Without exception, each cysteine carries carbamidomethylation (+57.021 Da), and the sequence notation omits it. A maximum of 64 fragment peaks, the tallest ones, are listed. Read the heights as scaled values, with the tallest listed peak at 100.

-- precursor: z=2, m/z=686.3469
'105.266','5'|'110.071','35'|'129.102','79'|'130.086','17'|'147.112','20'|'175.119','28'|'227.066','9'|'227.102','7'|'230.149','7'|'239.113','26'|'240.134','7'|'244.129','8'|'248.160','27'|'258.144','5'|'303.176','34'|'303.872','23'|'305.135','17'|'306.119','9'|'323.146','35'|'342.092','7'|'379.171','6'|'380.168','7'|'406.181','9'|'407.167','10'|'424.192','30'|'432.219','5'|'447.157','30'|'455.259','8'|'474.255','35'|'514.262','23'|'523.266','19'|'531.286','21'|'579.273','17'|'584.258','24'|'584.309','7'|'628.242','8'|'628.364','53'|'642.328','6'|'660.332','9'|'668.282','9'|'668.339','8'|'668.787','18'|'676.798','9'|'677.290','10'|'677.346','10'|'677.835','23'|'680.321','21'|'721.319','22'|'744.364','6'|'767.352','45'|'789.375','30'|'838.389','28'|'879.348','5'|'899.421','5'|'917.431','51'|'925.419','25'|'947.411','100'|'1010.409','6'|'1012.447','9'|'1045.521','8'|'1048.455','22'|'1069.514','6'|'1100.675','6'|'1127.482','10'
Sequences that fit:
1. (-17.03)-QSKKQEEVEQR (confidence 99%)
Mods: cyclisation to pyroglutamate on the N-terminus | Elemental formula: C56H94N18O22 | Theoretical neutral mass: 1370.6790 Da | Precursor error: +0.2 ppm | Explained intensity: 23% | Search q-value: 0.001 | Protein match: Protein preY, mitochondrial (PYURF, Q96I23) | Residues: 104-114 | Organism: Homo sapiens | Measured neutral mass: 1370.679 Da | Residues whose order the peaks leave open: Q1-K3
Assigned peaks: 175.119 y1, 303.176 y2, 432.219 y3, 531.286 y4, 660.332 y5, 789.375 y6, 917.431 y7, 1045.521 y8, 523.266 y8^2+, 455.259 b4, 1069.514 b9, 514.262 y4-NH3, 642.328 y5-H2O, 899.421 y7-H2O, 677.346 prec-H2O^2+, 677.835 prec-NH3^2+
Further peaks fit a co-eluting peptide: ANHTPESCPETK [z=2] - 147.112 y1, 248.160 y2, 323.146 b3, 424.192 b4, 474.255 y4, 721.319 y6, 947.411 y8, 1048.455 y9

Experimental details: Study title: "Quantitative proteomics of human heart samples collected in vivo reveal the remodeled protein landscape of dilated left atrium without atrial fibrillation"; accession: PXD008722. Sampled organism(s): Homo sapiens. The sample: material: right atrium biopsy; clinical group: mitral valve regurgitation; fraction: 2. Enzyme: trypsin. Peptides were fragmented with HCD and the spectra were recorded on Q Exactive.